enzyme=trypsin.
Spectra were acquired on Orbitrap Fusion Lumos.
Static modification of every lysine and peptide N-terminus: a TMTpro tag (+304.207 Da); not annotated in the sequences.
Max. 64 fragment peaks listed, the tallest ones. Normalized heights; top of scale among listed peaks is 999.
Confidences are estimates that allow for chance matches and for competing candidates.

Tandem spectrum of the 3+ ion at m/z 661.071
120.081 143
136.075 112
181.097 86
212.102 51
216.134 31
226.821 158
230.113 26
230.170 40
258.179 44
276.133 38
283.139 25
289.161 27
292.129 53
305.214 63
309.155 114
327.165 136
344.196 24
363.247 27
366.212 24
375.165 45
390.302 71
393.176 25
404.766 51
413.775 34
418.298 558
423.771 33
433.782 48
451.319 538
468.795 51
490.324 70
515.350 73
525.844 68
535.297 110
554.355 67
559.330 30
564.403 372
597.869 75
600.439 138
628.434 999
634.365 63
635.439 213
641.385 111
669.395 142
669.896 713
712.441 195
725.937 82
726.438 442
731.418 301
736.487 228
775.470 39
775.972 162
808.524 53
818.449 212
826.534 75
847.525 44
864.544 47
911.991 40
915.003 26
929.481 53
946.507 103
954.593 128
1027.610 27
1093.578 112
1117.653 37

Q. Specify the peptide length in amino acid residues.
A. Number of residues: 12.

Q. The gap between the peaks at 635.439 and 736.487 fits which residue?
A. The spacing comes out at 101.048. That corresponds to threonine (T), residue mass 101.048.

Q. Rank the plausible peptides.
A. LPLPTQYQTAIK
Match probability: 0.99
Runners-up: n/a

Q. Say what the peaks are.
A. 136.075 imm. Y; 212.102 int(TQ-H2O); 230.113 int(TQ); 292.129 int(QY); 305.214 cleaved tag; 309.155 int(PTQ-H2O); 327.165 int(PTQ); 375.165 int(TQY-H2O); 390.302 a1+; 393.176 int(TQY); 418.298 b1+; 423.771 y5-H2O++; 451.319 y1+; 515.350 b2+; 564.403 y2+; 600.439 a3+; 628.434 b3+; 635.439 y3+; 736.487 y4+; 808.524 b5-H2O+; 826.534 b5+; 847.525 y5-NH3+; 864.544 y5+; 954.593 b6+; 1027.610 y6+; 1117.653 b7+
Another precursor seems to contribute: KELAGSSGLVFQSPVFVNR/4 at m/z 661.63, with 289.161 y2+; 535.297 y4+; 634.365 y5+; 731.418 y6+; 818.449 y7+; 946.507 y8+; 1093.578 y9+